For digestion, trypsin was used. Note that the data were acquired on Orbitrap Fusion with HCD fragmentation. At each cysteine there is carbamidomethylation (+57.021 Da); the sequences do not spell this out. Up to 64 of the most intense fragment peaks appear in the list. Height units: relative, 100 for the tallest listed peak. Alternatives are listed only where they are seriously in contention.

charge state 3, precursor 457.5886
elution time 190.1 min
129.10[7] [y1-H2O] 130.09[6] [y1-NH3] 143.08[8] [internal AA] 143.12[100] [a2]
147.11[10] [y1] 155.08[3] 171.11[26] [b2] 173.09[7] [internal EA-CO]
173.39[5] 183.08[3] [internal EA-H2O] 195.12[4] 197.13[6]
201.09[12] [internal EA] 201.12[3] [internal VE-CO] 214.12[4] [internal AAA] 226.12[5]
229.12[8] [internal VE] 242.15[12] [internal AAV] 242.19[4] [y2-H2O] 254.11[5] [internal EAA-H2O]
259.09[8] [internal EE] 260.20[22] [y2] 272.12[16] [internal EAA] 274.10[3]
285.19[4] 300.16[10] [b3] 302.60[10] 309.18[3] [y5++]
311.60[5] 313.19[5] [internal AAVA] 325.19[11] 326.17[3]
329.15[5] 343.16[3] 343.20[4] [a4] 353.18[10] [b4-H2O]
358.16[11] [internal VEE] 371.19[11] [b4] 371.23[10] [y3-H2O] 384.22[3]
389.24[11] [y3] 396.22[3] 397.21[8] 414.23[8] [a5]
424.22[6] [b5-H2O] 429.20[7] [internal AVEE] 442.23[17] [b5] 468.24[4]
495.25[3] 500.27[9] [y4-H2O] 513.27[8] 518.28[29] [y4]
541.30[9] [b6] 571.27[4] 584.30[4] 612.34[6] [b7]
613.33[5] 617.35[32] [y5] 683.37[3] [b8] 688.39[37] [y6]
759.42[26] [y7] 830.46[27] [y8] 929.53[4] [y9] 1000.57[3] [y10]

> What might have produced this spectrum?
GIEAAVAAAVEELK (secure)

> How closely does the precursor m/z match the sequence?
The theoretical value, m/z 457.5890, yields a relative error of -1.0 ppm.